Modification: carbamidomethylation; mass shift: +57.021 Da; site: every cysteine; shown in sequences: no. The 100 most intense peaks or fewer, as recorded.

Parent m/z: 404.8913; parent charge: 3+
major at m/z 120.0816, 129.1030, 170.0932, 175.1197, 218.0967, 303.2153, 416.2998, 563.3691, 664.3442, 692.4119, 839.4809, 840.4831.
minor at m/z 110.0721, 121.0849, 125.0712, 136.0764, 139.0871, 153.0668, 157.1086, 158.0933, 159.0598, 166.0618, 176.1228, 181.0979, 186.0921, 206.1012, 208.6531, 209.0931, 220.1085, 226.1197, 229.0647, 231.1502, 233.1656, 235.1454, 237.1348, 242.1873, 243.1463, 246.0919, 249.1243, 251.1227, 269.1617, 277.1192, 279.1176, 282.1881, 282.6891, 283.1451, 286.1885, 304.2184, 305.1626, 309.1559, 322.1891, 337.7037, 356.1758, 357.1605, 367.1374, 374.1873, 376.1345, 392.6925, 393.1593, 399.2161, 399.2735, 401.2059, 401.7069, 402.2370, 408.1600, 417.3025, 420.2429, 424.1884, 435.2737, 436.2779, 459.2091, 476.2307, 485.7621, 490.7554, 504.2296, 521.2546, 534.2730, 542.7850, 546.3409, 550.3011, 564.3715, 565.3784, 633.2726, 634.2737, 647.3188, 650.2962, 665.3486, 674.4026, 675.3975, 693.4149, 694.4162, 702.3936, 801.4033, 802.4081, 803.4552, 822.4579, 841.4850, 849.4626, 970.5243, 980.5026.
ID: KNMFEFLKR, 99%
Calculated mass: 1211.6485 Da
Explained intensity: 72%
From protein: 7-alpha-hydroxycholest-4-en-3-one 12-alpha-hydroxylase (CYP8B1, Q9UNU6)
Residues: 51-59
Protein's organism: Homo sapiens
Residues the ladder does not order: none
Annotation:
120.0816  imm F
121.0849  imm F 13C
157.1086  y1-H2O
158.0933  y1-NH3
175.1197  y1
176.1228  y1 13C
208.6531  y3++
218.0967  int(NM-CO)
226.1197  b2-NH3
242.1873  int(LK)
243.1463  b2
246.0919  int(NM)
249.1243  int(FE-CO)
251.1227  int(MF-CO)
277.1192  int(FE)
279.1176  int(MF)
282.1881  y4++
282.6891  y4++ 13C
286.1885  y2-NH3
303.2153  y2
304.2184  y2 13C
337.7037  y5-H2O++
356.1758  b3-H2O
357.1605  b3-NH3
374.1873  b3
393.1593  int(NMF)
399.2161  p-NH3+++
399.2735  y3-NH3
408.1600  int(MFE)
416.2998  y3
417.3025  y3 13C
420.2429  y6++
424.1884  int(FEF)
485.7621  y7++
504.2296  b4-NH3
521.2546  b4
534.2730  y8-NH3++
542.7850  y8++
546.3409  y4-NH3
563.3691  y4
564.3715  y4 13C
565.3784  y4 13C2
633.2726  b5-NH3
634.2737  b5-NH3 13C
650.2962  b5
674.4026  y5-H2O
692.4119  y5
693.4149  y5 13C
694.4162  y5 13C2
822.4579  y6-NH3
839.4809  y6
840.4831  y6 13C
841.4850  y6 13C2
970.5243  y7

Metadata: Sample from Homo sapiens. The digest was prepared with trypsin. Fragment ions were generated by HCD.